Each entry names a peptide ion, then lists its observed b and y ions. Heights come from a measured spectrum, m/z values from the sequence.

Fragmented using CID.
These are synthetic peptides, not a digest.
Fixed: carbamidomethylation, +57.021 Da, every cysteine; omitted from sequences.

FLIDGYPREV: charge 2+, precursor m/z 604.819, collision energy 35
picco 261.160 int. 539 [b2]
picco 374.244 int. 150 [b3]
picco 403.230 int. 70 [y3]
picco 474.743 int. 280 [y8++]
picco 481.758 int. 30 [b8++]
picco 489.271 int. 310 [b4]
picco 500.283 int. 999 [y4]
picco 531.285 int. 30 [y9++]
picco 546.292 int. 290 [b5]
picco 663.346 int. 160 [y5]
picco 709.356 int. 330 [b6]
picco 720.367 int. 519 [y6]
picco 806.408 int. 20 [b7]
picco 835.394 int. 809 [y7]
picco 948.479 int. 779 [y8]
picco 962.509 int. 20 [b8]
picco 1061.563 int. 10 [y9]

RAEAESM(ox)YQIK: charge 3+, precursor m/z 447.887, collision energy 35
picco 147.113 int. 150 [y1]
picco 214.616 int. 10 [b4++]
picco 228.146 int. 30 [b2]
picco 260.197 int. 170 [y2]
picco 276.163 int. 80 [y4++]
picco 279.138 int. 130 [b5++]
picco 322.654 int. 100 [b6++]
picco 349.681 int. 230 [y5++]
picco 357.188 int. 110 [b3]
picco 388.255 int. 160 [y3]
picco 393.197 int. 969 [y6++]
picco 396.171 int. 170 [b7++]
picco 428.225 int. 310 [b4]
picco 477.703 int. 90 [b8++]
picco 493.237 int. 20 [y8++]
picco 541.732 int. 320 [b9++]
picco 551.319 int. 500 [y4]
picco 557.268 int. 539 [b5]
picco 593.276 int. 40 [y10++]
picco 598.274 int. 999 [b10++]
picco 644.300 int. 100 [b6]
picco 698.354 int. 120 [y5]
picco 785.386 int. 210 [y6]
picco 791.335 int. 70 [b7]
picco 1082.457 int. 20 [b9]

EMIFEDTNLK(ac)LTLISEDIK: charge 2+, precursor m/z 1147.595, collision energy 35
picco 374.174 int. 20 [b3]
picco 375.224 int. 70 [y3]
picco 504.266 int. 110 [y4]
picco 521.243 int. 30 [b4]
picco 591.298 int. 949 [y5]
picco 601.356 int. 20 [y10++]
picco 632.300 int. 20 [b10++]
picco 650.285 int. 40 [b5]
picco 704.383 int. 410 [y6]
picco 739.366 int. 10 [b12++]
picco 765.312 int. 70 [b6]
picco 795.908 int. 10 [b13++]
picco 817.467 int. 470 [y7]
picco 822.956 int. 30 [y14++]
picco 852.450 int. 30 [b14++]
picco 866.360 int. 50 [b7]
picco 887.478 int. 30 [y15++]
picco 895.966 int. 10 [b15++]
picco 918.514 int. 999 [y8]
picco 961.012 int. 110 [y16++]
picco 980.403 int. 90 [b8]
picco 1018.001 int. 90 [b17++]
picco 1031.598 int. 959 [y9]
picco 1074.543 int. 50 [b18++]
picco 1093.487 int. 360 [b9]
picco 1201.704 int. 759 [y10]
picco 1263.593 int. 350 [b10]
picco 1314.788 int. 230 [y11]
picco 1376.677 int. 340 [b11]
picco 1428.831 int. 240 [y12]
picco 1477.724 int. 130 [b12]
picco 1529.879 int. 160 [y13]
picco 1590.808 int. 120 [b13]
picco 1644.905 int. 210 [y14]
picco 1703.892 int. 380 [b14]
picco 1773.948 int. 130 [y15]
picco 1790.924 int. 50 [b15]
picco 1921.016 int. 80 [y16]

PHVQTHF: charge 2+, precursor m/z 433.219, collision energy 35
picco 166.086 int. 140 [y1]
picco 235.119 int. 949 [b2]
picco 303.145 int. 110 [y2]
picco 316.164 int. 10 [y5++]
picco 334.187 int. 90 [b3]
picco 350.680 int. 619 [b6++]
picco 384.693 int. 999 [y6++]
picco 404.193 int. 140 [y3]
picco 462.246 int. 60 [b4]
picco 532.251 int. 140 [y4]
picco 563.294 int. 70 [b5]
picco 631.320 int. 929 [y5]
picco 700.353 int. 120 [b6]
picco 768.379 int. 80 [y6]

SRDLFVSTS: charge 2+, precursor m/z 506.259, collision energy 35
picco 207.098 int. 115 [y2]
picco 294.130 int. 307 [y3]
picco 393.198 int. 115 [y4]
picco 453.738 int. 500 [b8++]
picco 472.251 int. 77 [b4]
picco 540.266 int. 38 [y5]
picco 619.320 int. 307 [b5]
picco 718.388 int. 999 [b6]
picco 805.420 int. 269 [b7]
picco 906.468 int. 77 [b8]

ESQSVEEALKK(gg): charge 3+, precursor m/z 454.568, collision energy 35
picco 195.129 int. 30 [y2++]
picco 251.671 int. 20 [y3++]
picco 261.156 int. 60 [y1]
picco 287.190 int. 40 [y4++]
picco 351.711 int. 100 [y5++]
picco 389.251 int. 60 [y2]
picco 416.232 int. 999 [y6++]
picco 432.173 int. 10 [b4]
picco 465.766 int. 260 [y7++]
picco 502.335 int. 50 [y3]
picco 509.282 int. 809 [y8++]
picco 531.241 int. 20 [b5]
picco 551.275 int. 50 [b10++]
picco 573.372 int. 130 [y4]
picco 616.828 int. 150 [y10++]
picco 702.414 int. 50 [y5]
picco 831.457 int. 20 [y6]

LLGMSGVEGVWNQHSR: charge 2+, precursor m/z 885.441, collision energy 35
picco 399.210 int. 143 [y3]
picco 415.237 int. 36 [b4]
picco 492.244 int. 36 [y8++]
picco 502.269 int. 71 [b5]
picco 527.268 int. 143 [y4]
picco 556.765 int. 71 [y9++]
picco 559.291 int. 71 [b6]
picco 634.810 int. 36 [y11++]
picco 641.311 int. 428 [y5]
picco 658.359 int. 143 [b7]
picco 678.326 int. 250 [y12++]
picco 743.846 int. 178 [y13++]
picco 754.869 int. 178 [b14++]
picco 772.357 int. 892 [y14++]
picco 787.402 int. 178 [b8]
picco 798.385 int. 143 [b15++]
picco 827.391 int. 999 [y6]
picco 828.899 int. 464 [y15++]
picco 844.423 int. 250 [b9]
picco 926.459 int. 178 [y7]
picco 943.492 int. 178 [b10]
picco 983.481 int. 714 [y8]
picco 1112.523 int. 678 [y9]
picco 1129.571 int. 71 [b11]
picco 1211.592 int. 107 [y10]
picco 1243.614 int. 36 [b12]
picco 1268.613 int. 321 [y11]
picco 1355.645 int. 250 [y12]
picco 1371.673 int. 36 [b13]
picco 1508.731 int. 107 [b14]
picco 1543.707 int. 71 [y14]
picco 1595.763 int. 107 [b15]

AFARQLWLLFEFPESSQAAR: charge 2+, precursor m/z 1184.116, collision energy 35
picco 445.252 int. 36 [y4]
picco 446.251 int. 54 [b4]
picco 532.284 int. 54 [y5]
picco 574.310 int. 54 [b5]
picco 619.316 int. 446 [y6]
picco 634.799 int. 18 [y11++]
picco 687.394 int. 143 [b6]
picco 688.380 int. 71 [b11++]
picco 748.358 int. 54 [y7]
picco 810.440 int. 54 [b13++]
picco 840.923 int. 36 [y14++]
picco 845.411 int. 446 [y8]
picco 873.473 int. 161 [b7]
picco 874.962 int. 54 [b14++]
picco 897.465 int. 125 [y15++]
picco 918.478 int. 54 [b15++]
picco 961.494 int. 54 [y16++]
picco 986.557 int. 214 [b8]
picco 992.480 int. 999 [y9]
picco 1026.023 int. 71 [b17++]
picco 1039.545 int. 518 [y17++]
picco 1061.542 int. 36 [b18++]
picco 1075.063 int. 107 [y18++]
picco 1097.060 int. 125 [b19++]
picco 1099.641 int. 392 [b9]
picco 1121.522 int. 285 [y10]
picco 1148.597 int. 143 [y19++]
picco 1246.709 int. 125 [b10]
picco 1268.591 int. 500 [y11]
picco 1375.752 int. 892 [b11]
picco 1381.675 int. 357 [y12]
picco 1494.759 int. 428 [y13]
picco 1522.821 int. 392 [b12]
picco 1619.873 int. 36 [b13]
picco 1680.838 int. 232 [y14]
picco 1748.916 int. 268 [b14]
picco 1793.922 int. 125 [y15]
picco 1835.948 int. 36 [b15]
picco 1921.981 int. 125 [y16]
picco 1922.980 int. 178 [b16]

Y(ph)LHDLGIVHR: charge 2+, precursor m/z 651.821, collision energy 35
picco 312.178 int. 120 [y2]
picco 347.722 int. 30 [y6++]
picco 357.121 int. 100 [b2]
picco 390.160 int. 20 [b6++]
picco 405.235 int. 20 [y7++]
picco 411.246 int. 290 [y3]
picco 473.764 int. 999 [y8++]
picco 494.180 int. 310 [b3]
picco 524.330 int. 100 [y4]
picco 530.307 int. 80 [y9++]
picco 564.766 int. 20 [b9++]
picco 581.352 int. 559 [y5]
picco 609.207 int. 529 [b4]
picco 694.436 int. 719 [y6]
picco 722.291 int. 270 [b5]
picco 779.312 int. 90 [b6]
picco 809.463 int. 599 [y7]
picco 892.396 int. 230 [b7]
picco 946.522 int. 150 [y8]
picco 991.465 int. 200 [b8]
picco 1059.606 int. 10 [y9]
picco 1128.524 int. 180 [b9]

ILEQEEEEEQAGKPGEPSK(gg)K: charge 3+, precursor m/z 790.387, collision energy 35
picco 227.175 int. 50 [b2]
picco 356.218 int. 60 [b3]
picco 389.251 int. 20 [y2]
picco 428.730 int. 340 [y7++]
picco 484.277 int. 70 [b4]
picco 492.777 int. 100 [y8++]
picco 521.288 int. 260 [y9++]
picco 556.807 int. 210 [y10++]
picco 573.336 int. 270 [y4]
picco 613.319 int. 110 [b5]
picco 620.836 int. 120 [y11++]
picco 685.357 int. 130 [y12++]
picco 702.378 int. 30 [y5]
picco 742.362 int. 70 [b6]
picco 749.878 int. 250 [y13++]
picco 757.354 int. 40 [b13++]
picco 759.400 int. 60 [y6]
picco 805.881 int. 60 [b14++]
picco 814.400 int. 280 [y14++]
picco 834.392 int. 10 [b15++]
picco 856.452 int. 639 [y7]
picco 871.404 int. 50 [b7]
picco 878.921 int. 420 [y15++]
picco 898.913 int. 30 [b16++]
picco 943.442 int. 729 [y16++]
picco 984.547 int. 20 [y8]
picco 990.955 int. 30 [b18++]
picco 1000.447 int. 50 [b8]
picco 1007.472 int. 390 [y17++]
picco 1041.569 int. 20 [y9]
picco 1071.993 int. 999 [y18++]
picco 1112.606 int. 40 [y10]
picco 1128.535 int. 310 [y19++]
picco 1129.490 int. 150 [b9]
picco 1240.664 int. 10 [y11]
picco 1257.548 int. 60 [b10]
picco 1328.585 int. 100 [b11]
picco 1385.607 int. 100 [b12]
picco 1513.702 int. 40 [b13]

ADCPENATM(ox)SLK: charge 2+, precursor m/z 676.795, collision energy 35
picco 347.102 int. 270 [b3]
picco 444.155 int. 10 [b4]
picco 494.264 int. 40 [y4]
picco 573.197 int. 40 [b5]
picco 583.763 int. 999 [y10++]
picco 595.312 int. 150 [y5]
picco 641.276 int. 30 [y11++]
picco 666.349 int. 80 [y6]
picco 687.240 int. 10 [b6]
picco 758.277 int. 40 [b7]
picco 780.392 int. 110 [y7]
picco 859.325 int. 20 [b8]
picco 909.435 int. 30 [y8]
picco 1006.360 int. 749 [b9]
picco 1206.477 int. 60 [b11]

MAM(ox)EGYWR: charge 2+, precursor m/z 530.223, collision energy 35
picco 175.119 int. 151 [y1]
picco 203.085 int. 91 [b2]
picco 350.120 int. 182 [b3]
picco 355.666 int. 45 [y5++]
picco 361.198 int. 257 [y2]
picco 429.184 int. 999 [y6++]
picco 464.703 int. 409 [y7++]
picco 479.163 int. 394 [b4]
picco 524.262 int. 318 [y3]
picco 581.283 int. 636 [y4]
picco 699.248 int. 91 [b6]
picco 710.326 int. 772 [y5]
picco 857.361 int. 575 [y6]
picco 885.327 int. 76 [b7]
picco 928.398 int. 363 [y7]

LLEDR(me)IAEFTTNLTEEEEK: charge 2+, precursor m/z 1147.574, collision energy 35
picco 356.218 int. 20 [b3]
picco 405.198 int. 70 [y3]
picco 471.245 int. 70 [b4]
picco 534.241 int. 240 [y4]
picco 601.824 int. 110 [b10++]
picco 641.362 int. 110 [b5]
picco 652.348 int. 30 [b11++]
picco 663.283 int. 340 [y5]
picco 670.814 int. 10 [y11++]
picco 709.370 int. 110 [b12++]
picco 735.336 int. 30 [y12++]
picco 754.446 int. 150 [b6]
picco 764.331 int. 420 [y6]
picco 765.912 int. 260 [b13++]
picco 816.436 int. 30 [b14++]
picco 825.483 int. 250 [b7]
picco 877.415 int. 370 [y7]
picco 880.957 int. 40 [b15++]
picco 912.455 int. 999 [y15++]
picco 945.478 int. 240 [b16++]
picco 954.525 int. 759 [b8]
picco 969.968 int. 609 [y16++]
picco 991.458 int. 250 [y8]
picco 1010.000 int. 50 [b17++]
picco 1034.490 int. 70 [y17++]
picco 1074.521 int. 190 [b18++]
picco 1091.031 int. 80 [y18++]
picco 1092.505 int. 330 [y9]
picco 1101.594 int. 769 [b9]
picco 1193.553 int. 80 [y10]
picco 1202.642 int. 280 [b10]
picco 1303.689 int. 180 [b11]
picco 1340.622 int. 569 [y11]
picco 1417.732 int. 410 [b12]
picco 1469.664 int. 210 [y12]
picco 1530.816 int. 420 [b13]
picco 1540.701 int. 190 [y13]
picco 1631.864 int. 300 [b14]
picco 1653.785 int. 70 [y14]
picco 1760.906 int. 460 [b15]
picco 1823.902 int. 20 [y15]
picco 1889.949 int. 320 [b16]

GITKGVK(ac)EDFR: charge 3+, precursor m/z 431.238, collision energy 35
picco 171.113 int. 90 [b2]
picco 272.160 int. 10 [b3]
picco 322.187 int. 120 [y2]
picco 363.729 int. 110 [b7++]
picco 368.685 int. 100 [y5++]
picco 418.219 int. 220 [y6++]
picco 437.214 int. 40 [y3]
picco 446.730 int. 30 [y7++]
picco 485.764 int. 30 [b9++]
picco 510.777 int. 40 [y8++]
picco 556.345 int. 50 [b6]
picco 561.301 int. 999 [y9++]
picco 566.257 int. 230 [y4]
picco 726.451 int. 10 [b7]